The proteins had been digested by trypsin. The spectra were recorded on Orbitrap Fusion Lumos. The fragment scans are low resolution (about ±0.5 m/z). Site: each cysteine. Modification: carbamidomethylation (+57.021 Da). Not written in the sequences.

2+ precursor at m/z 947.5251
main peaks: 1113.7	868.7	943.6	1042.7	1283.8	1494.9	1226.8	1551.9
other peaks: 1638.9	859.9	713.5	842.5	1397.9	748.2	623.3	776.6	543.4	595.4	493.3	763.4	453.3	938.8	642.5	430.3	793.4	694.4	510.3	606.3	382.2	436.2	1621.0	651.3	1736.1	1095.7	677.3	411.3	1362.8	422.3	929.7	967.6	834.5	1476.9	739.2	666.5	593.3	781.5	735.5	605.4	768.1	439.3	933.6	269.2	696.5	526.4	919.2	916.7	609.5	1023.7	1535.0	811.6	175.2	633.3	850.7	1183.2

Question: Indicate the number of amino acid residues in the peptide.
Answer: Length: 20 residues.

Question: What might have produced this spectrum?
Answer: GTPSGPNGIAVTEAVLGVVR
Posterior probability: 99%

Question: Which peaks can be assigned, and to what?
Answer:
1113.7 y11
868.7 y18^2
943.6 y9
1042.7 y10
1283.8 y13
1494.9 y15
1226.8 y12
1551.9 y16
1638.9 y17
859.9 y18-H2O^2
713.5 y7
842.5 y8
1397.9 y14
748.2 y15^2
776.6 y16^2
543.4 y5
763.4 b9-H2O
430.3 y4
382.2 b5-H2O
651.3 b8-NH3
1736.1 y18
1095.7 y11-H2O
834.5 b10-H2O
1476.9 y15-H2O
593.3 b7-H2O
781.5 b9
933.6 b11-H2O
696.5 y7-NH3
526.4 y5-NH3
175.2 y1